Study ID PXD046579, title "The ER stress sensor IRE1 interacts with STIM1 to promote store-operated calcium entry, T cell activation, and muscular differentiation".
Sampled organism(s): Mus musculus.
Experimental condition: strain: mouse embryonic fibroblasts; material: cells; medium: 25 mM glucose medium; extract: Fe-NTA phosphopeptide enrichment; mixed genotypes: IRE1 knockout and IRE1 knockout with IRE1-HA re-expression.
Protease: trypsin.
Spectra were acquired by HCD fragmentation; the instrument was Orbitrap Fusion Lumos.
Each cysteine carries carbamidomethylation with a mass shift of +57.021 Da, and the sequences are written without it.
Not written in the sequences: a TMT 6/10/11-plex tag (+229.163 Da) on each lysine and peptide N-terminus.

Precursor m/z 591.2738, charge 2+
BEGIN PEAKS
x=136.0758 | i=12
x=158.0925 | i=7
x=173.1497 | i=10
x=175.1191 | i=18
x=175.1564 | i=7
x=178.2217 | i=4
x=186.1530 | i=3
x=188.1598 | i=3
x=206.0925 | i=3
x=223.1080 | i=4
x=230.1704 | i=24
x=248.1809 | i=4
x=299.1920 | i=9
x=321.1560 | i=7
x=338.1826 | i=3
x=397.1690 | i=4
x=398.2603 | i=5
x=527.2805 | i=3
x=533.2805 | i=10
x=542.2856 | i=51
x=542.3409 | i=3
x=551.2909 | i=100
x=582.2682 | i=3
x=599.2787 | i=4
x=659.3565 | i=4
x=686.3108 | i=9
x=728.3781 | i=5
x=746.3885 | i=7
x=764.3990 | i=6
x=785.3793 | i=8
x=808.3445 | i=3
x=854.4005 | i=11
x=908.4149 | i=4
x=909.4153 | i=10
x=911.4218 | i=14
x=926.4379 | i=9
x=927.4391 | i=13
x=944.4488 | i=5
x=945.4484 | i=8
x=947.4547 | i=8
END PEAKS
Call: S(ph)VSSSSYR (confidence 0.99)
Modified residues: phosphorylation on S1 | Matched intensity: 39% | From protein: Vimentin (Vim, P20152) | Position in protein: 5-12 | Observed mass: 1180.533 Da | Stretches of unproven order: none
Interpreted peaks: 175.1191 -> y1, 338.1826 -> y2, 599.2787 -> y5, 686.3108 -> y6, 785.3793 -> y7, 397.1690 -> b1, 158.0925 -> y1-NH3, 321.1560 -> y2-NH3, 398.2603 -> b2-H3PO4, 659.3565 -> b5-H3PO4, 746.3885 -> b6-H3PO4, 542.2856 -> precursor-H3PO4 2+, 582.2682 -> precursor-H2O 2+, 136.0758 -> immonium Y, 230.1704 -> cleaved tag